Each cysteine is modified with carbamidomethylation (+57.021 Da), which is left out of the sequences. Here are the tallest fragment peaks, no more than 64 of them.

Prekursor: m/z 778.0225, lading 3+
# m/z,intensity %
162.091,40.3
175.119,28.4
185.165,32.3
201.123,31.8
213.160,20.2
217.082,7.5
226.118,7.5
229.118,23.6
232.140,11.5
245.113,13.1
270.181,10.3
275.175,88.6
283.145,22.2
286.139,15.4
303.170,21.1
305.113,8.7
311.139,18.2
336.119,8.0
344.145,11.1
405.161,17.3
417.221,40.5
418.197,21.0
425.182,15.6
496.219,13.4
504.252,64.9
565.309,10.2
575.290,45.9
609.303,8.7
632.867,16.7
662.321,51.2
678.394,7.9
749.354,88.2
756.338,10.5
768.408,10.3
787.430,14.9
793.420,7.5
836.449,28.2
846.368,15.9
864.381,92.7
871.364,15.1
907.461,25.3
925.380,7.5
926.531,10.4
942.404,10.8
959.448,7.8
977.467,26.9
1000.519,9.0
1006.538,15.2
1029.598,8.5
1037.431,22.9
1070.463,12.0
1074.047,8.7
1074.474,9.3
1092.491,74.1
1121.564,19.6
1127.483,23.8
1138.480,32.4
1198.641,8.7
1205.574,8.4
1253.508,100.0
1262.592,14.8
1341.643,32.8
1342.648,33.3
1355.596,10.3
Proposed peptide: FYNALM[Oxidation]DAQGIDLDSSASGQGR
Confidence: firm, 99%
Bond coverage: 19 of 21; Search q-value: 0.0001; Taxon: Synechocystis sp.
Peak annotations: y1 175.12, int ID-CO 201.12, int ID 229.12, y2 232.14, a2 283.15, int GID 286.14, b2 311.14, int DLD 344.15, y4 417.22, b3 425.18, b4 496.22, y5 504.25, y6 575.29, b5 609.30, y7 662.32, y8 749.35, b6 756.34, y9-H2O 846.37, y9 864.38, b7 871.36, b8-NH3 925.38, b8 942.40, y10-H2O 959.45, y10 977.47, b9 1070.46, y11-H2O 1074.47, y11 1092.49, b10 1127.48, y12 1205.57, y13 1262.59, b12 1355.60
Apparently also in the isolation window: VLGYDVNDLYVQR (2+), giving b2 213.16, b3 270.18, y4 565.31, y5 678.39, y6 793.42, y7 907.46, y8 1006.54, y9 1121.56, y11 1341.64

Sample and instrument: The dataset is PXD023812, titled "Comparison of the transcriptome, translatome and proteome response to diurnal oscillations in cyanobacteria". The sample derives from Synechocystis sp. PCC 6803 substr. GT-I. The study asks why oscillating transcription under day-night cycles does not translate into oscillating protein levels in cyanobacteria. Synechocystis sp. PCC 6803 was grown in a turbidostat photobioreactor under an artificial sinusoidal day-night light regime and sampled at five diurnal time points in duplicate. The runs are the shotgun proteomics layer of a transcriptome, translatome and proteome comparison. Sample conditions: strain: PCC 6803 substrain GT-I; material: cells; medium: BG-11; setting: turbidostat photobioreactor, artificial day-night light regime, 7% CO2. The peptides come from proteins digested with trypsin. Which instrument and fragmentation? Q Exactive HF and HCD.